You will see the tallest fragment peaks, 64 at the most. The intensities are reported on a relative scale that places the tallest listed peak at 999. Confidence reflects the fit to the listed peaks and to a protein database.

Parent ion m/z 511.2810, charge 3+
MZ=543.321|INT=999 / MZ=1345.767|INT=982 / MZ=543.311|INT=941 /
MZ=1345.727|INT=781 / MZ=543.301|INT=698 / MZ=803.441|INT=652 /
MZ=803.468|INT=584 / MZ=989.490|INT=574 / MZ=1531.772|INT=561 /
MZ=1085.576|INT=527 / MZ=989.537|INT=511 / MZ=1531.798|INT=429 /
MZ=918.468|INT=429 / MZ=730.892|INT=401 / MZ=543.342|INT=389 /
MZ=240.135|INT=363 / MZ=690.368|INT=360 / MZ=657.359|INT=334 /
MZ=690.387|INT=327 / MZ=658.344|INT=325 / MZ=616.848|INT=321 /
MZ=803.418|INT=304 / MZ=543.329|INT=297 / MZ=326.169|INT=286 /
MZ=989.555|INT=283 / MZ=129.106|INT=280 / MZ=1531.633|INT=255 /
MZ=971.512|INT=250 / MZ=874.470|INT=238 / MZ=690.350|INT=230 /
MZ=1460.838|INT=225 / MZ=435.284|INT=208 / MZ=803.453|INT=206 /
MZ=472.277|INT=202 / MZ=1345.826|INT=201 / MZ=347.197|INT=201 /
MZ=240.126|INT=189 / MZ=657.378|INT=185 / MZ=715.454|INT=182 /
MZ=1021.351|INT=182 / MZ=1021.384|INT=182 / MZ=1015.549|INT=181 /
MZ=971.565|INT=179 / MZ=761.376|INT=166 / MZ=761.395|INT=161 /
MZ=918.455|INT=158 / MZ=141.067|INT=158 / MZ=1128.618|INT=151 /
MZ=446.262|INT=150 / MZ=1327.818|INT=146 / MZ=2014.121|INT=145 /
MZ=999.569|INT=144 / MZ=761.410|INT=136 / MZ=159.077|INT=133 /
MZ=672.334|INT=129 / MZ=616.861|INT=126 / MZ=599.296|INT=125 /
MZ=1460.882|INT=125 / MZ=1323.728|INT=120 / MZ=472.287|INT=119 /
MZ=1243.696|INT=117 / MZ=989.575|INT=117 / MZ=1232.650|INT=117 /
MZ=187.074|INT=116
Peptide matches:
1. ADLFRGTLDPVEKA	high
PTMs: none | Chemical formula: C68H110N18O22 | Error: +11.1 ppm | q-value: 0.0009 | Protein: Heat shock cognate 71 kDa protein (HSPA8, P11142) | Precursor neutral mass: 1530.821 Da | Residues the ladder does not order: R5-T7, E12-A14
Matched peaks: a2 = 159.077 | b2 = 187.074 | internal-LDP = 326.169 | y3 = 347.197 | y4 = 446.262 | y10 2+ = 543.301 | y5 = 543.311 | y11 2+ = 616.848 | y6 = 658.344 | y13 2+ = 730.892 | b7 = 761.395 | b8 = 874.470 | b9-H2O = 971.512 | b9 = 989.490 | y10 = 1085.576 | y11 = 1232.650 | y12 = 1345.767 | p = 1531.798

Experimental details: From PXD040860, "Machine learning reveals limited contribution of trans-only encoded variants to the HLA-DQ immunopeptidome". Source species: Homo sapiens. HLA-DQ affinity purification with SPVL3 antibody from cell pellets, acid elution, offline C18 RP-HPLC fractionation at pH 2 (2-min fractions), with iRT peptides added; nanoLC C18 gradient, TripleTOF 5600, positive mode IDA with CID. Sample conditions: run type: fraction series; strain: IHW09063; material: HLA-homozygous B lymphoblastoid cells; medium: RPMI with 15% fetal bovine serum and sodium pyruvate; extract: HLA-DQ-bound peptides (SPVL3 antibody affinity eluate); fraction: RP-HPLC fraction 20. Enzyme: none (no digestion step). Run on TripleTOF 5600.